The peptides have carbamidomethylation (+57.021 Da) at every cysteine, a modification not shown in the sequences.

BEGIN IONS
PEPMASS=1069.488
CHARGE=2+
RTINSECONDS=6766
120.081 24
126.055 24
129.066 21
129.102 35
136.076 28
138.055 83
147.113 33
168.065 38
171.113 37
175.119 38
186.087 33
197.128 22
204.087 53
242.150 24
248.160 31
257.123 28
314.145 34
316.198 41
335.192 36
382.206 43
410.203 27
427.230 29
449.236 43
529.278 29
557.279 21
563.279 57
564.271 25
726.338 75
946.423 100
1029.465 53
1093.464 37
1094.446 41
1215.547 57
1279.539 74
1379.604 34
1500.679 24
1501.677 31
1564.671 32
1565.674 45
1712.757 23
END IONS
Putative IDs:
#1 LGAGQFGEVWM(ox)GYYNNSTK (99%)
Calculated mass: 2136.9575 Da; Intensity explained: 67%; Source protein: Tyrosine-protein kinase Lyn (Lyn, P25911); Taxon: Mus musculus
Peak assignments: 946.42 = y(8)+ | 726.34 = y(6)+ | 1279.54 = y(10)+ | 1215.55 = y(10)-CH4SO+ | 563.28 = y(5)+ | 1029.47 = y(9)-CH4SO+ | 1565.67 = y(13)+ iso1 | 449.24 = y(4)+ | 1093.46 = y(9)+ | 171.11 = b(2)+ | 335.19 = y(3)+ | 129.10 = y(1)-H2O+ | 314.15 = GAGQ internal | 147.11 = y(1)+ | 186.09 = GQ internal | 1564.67 = y(13)+ | 248.16 = y(2)+ | 1501.68 = y(13)-CH4SO+ iso1 | 427.23 = b(5)+ | 136.08 = Imm-Y | 257.12 = AGQ internal | 410.20 = b(5)-NH3+ | 120.08 = Imm-F | 242.15 = b(3)+ | 1500.68 = y(13)-CH4SO+ | 129.07 = GA internal

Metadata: The biological material was derived from Mus musculus. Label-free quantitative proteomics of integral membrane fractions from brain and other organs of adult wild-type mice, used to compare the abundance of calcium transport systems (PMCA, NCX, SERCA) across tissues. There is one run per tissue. Conditions of this sample: genotype: wild type; material: spleen; extract: integral membrane fraction (carbonate-extracted); time: adult. Proteolysis: trypsin.